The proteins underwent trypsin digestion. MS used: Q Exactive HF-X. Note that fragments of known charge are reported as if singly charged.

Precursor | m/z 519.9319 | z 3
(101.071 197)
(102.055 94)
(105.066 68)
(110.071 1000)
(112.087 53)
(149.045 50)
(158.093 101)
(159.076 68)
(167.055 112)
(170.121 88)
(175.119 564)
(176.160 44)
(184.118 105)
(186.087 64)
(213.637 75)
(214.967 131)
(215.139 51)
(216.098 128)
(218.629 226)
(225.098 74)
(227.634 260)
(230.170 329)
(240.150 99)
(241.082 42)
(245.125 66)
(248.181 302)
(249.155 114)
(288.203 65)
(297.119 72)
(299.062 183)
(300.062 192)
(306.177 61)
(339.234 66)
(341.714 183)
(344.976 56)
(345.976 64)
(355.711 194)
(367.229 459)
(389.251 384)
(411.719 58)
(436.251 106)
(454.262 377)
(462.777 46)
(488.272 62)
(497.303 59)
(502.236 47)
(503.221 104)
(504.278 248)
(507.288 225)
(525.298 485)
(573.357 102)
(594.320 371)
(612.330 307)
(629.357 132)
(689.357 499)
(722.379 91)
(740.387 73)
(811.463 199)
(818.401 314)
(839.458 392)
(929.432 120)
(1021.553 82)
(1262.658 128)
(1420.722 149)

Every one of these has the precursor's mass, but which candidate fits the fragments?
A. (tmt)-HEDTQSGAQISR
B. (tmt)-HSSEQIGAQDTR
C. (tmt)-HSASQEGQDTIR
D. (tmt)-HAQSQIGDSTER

C, sequence (tmt)-HSASQEGQDTIR. b and y ions that find a matching peak: 3 for A, 5 for B, 13 for C and 3 for D.

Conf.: 99%
Identified fragments: 175.119 = y1 | 288.203 = y2 | 389.251 = y3 | 504.278 = y4 | 689.357 = y6 | 818.401 = y7 | 367.229 = b1 | 184.118 = b1 2+ | 454.262 = b2 | 227.634 = b2 2+ | 525.298 = b3 | 612.330 = b4 | 740.387 = b5 | 158.093 = y1-NH3 | 929.432 = y8-NH3 | 436.251 = b2-H2O | 218.629 = b2-H2O 2+ | 507.288 = b3-H2O | 594.320 = b4-H2O | 722.379 = b5-H2O | 339.234 = a1 | 497.303 = a3 | 159.076 = int SA | 186.087 = int GQ | 215.139 = int TI | 216.098 = int SQ | 101.071 = Q immonium | 102.055 = E immonium | 110.071 = H immonium | 112.087 = R-NH3 immonium | 230.170 = cleaved tag